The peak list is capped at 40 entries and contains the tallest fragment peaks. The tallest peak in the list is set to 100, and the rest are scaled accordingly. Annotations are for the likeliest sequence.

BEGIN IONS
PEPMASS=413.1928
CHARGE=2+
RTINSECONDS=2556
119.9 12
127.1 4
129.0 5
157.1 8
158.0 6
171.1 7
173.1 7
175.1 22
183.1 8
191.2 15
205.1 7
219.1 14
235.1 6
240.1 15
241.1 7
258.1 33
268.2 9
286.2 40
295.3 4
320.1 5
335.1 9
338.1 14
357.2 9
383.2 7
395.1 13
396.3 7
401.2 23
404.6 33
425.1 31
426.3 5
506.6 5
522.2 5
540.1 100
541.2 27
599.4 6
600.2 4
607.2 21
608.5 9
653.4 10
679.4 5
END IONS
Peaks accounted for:
  157.1 y1-18
  173.1 b2
  175.1 y1
  258.1 a3
  268.2 b3-18
  286.2 b3
  320.1 y2-18
  338.1 y2
  383.2 b4-18
  401.2 b4
  404.6 precursor-18^2
  425.1 y3
  426.3 y3+i
  522.2 y4-18
  540.1 y4
  541.2 y4+i
  653.4 y5
Possible sequences:
- DGLDSYR - 99%
Modified residues: none; Bonds covered: 5 of 6; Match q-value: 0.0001; From protein: Ribosomal RNA large subunit methyltransferase I (rlmI, Q8XD85); Position in protein: 97-103; Precursor neutral mass: 824.371 Da; Order not shown by the fragments: D1-G2

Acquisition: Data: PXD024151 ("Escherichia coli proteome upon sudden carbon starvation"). The specimen is from Escherichia coli. The sample: material: cells. Cleavage enzyme: trypsin. Fragmentation was carried out by CID, with LTQ Orbitrap Elite as the instrument. Fragments were measured at unit resolution, so match them within 0.5 m/z.